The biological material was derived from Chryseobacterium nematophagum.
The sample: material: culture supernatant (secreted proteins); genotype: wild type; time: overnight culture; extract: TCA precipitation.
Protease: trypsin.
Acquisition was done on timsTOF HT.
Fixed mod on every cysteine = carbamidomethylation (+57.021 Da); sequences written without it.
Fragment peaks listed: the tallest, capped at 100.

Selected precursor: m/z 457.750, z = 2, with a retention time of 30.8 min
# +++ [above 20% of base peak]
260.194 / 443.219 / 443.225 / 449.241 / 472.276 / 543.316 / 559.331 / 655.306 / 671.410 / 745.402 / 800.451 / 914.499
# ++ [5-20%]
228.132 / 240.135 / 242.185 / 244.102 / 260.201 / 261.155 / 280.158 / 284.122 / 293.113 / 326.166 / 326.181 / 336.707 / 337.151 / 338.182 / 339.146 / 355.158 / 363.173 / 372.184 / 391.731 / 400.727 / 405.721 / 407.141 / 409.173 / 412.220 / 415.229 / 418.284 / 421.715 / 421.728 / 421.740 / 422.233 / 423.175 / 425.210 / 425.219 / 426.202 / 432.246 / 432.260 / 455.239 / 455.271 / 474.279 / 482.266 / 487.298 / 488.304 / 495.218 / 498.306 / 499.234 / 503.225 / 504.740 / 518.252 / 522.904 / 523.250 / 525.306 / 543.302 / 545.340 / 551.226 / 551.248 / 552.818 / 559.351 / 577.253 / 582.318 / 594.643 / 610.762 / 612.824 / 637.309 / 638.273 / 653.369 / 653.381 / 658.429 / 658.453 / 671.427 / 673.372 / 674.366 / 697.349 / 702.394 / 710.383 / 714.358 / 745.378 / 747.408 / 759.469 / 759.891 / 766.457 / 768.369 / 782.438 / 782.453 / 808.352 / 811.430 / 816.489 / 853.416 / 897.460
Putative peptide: NEKAPDIK
Probability correct: 98%
Theoretical neutral mass: 913.4869 Da; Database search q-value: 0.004; Measured neutral mass: 913.485 Da; Cleavage: one end was not made by the enzyme; Order not fixed by the main ion series: P5-D6, I7-K8
Annotation: 260.194 y2+ | 472.276 y4+ | 543.316 y5+ | 671.410 y6+ | 800.451 y7+ | 400.727 y7++ | 372.184 b3+ | 443.225 b4+ | 655.306 b6+ | 242.185 y2-H2O+ | 228.132 y4-NH3++ | 525.306 y5-H2O+ | 782.438 y7-H2O+ | 391.731 y7-H2O++ | 355.158 b3-NH3+ | 425.210 b4-H2O+ | 426.202 b4-NH3+ | 523.250 b5-NH3+ | 638.273 b6-NH3+ | 415.229 a4+ | 449.241 precursor-NH3++ | 914.499 precursor+ | 284.122 APD internal | 412.220 KAPD internal